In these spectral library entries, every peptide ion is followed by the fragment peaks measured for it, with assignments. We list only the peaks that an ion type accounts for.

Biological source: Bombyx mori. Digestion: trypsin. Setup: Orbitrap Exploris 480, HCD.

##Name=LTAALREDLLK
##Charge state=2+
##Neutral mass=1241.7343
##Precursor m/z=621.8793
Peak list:
129.103 = 999 = y1-H2O
130.087 = 527 = y1-NH3
147.114 = 852 = y1
187.145 = 207 = a2
197.130 = 124 = b2-H2O
215.141 = 131 = b2
260.199 = 193 = y2
268.167 = 77 = b3-H2O
373.285 = 73 = y3
565.339 = 103 = y10++
870.475 = 455 = b8
886.545 = 52 = y7
957.583 = 77 = y8
983.563 = 402 = b9
1028.617 = 255 = y9
1068.651 = 149 = a10
1096.645 = 242 = b10
1129.669 = 107 = y10
END
Reliability: secure